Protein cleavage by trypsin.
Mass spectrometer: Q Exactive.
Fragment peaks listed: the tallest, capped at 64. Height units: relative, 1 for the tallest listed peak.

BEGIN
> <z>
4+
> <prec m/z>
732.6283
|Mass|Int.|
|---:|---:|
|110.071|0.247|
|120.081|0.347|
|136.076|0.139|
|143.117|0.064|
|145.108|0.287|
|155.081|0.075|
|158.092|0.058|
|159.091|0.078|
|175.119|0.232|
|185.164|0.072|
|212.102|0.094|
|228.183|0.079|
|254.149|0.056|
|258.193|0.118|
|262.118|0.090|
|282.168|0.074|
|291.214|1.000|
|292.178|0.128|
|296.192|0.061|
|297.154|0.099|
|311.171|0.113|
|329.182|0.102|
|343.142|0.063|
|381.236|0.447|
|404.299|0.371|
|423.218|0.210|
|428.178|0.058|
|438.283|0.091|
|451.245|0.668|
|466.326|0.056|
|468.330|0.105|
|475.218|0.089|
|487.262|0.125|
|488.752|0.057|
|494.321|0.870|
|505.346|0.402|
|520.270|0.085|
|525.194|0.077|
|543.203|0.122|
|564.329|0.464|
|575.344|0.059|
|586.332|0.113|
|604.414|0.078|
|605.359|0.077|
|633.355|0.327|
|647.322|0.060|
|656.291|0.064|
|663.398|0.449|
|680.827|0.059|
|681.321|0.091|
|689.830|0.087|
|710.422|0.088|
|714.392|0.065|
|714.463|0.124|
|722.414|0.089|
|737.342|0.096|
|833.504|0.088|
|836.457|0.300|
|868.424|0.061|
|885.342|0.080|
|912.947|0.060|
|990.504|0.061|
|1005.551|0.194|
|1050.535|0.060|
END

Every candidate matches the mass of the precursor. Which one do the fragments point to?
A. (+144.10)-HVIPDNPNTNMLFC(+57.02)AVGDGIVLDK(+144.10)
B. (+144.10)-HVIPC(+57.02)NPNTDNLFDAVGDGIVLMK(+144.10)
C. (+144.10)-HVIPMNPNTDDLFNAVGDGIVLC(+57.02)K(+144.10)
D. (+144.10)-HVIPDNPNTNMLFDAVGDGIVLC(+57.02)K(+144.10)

Best fit: C

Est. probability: 0.99
What each peak is:
  291.214 y1
  451.245 y2
  564.329 y3
  663.398 y4
  833.504 y6
  1005.551 y8
  282.168 b1
  381.236 b2
  494.321 b3
  296.192 b4++
  722.414 b5
  836.457 b6
  689.830 b11++
  680.827 b11-H2O++
  681.321 b11-NH3++
  466.326 a3
  212.102 internal NP
  262.118 internal FN
  343.142 internal PMN
  428.178 internal PNTD
  543.203 internal PNTDD
  656.291 internal PNTDDL
  110.071 imm. H
  120.081 imm. F
  145.108 intact tag